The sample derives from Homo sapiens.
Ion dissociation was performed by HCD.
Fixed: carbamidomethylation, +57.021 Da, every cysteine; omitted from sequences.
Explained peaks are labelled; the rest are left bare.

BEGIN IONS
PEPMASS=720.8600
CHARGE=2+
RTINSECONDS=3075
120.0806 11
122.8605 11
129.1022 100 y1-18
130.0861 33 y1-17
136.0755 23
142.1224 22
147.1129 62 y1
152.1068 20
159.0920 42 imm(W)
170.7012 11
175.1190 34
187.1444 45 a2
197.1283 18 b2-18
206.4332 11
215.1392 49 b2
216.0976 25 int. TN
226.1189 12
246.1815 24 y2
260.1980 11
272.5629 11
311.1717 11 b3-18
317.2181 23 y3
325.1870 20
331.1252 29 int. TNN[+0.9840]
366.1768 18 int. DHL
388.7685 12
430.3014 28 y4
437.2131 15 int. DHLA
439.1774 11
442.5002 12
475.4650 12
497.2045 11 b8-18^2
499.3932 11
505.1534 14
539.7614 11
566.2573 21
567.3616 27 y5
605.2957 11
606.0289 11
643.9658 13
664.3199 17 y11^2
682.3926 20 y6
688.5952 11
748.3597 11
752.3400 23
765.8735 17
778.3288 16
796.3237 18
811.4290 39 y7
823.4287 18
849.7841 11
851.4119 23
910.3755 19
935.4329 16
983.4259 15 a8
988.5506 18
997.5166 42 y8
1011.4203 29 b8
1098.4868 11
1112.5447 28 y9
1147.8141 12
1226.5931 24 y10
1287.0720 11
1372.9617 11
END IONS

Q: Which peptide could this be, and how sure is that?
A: LTNN[+0.9840]WEDHLAVK - confident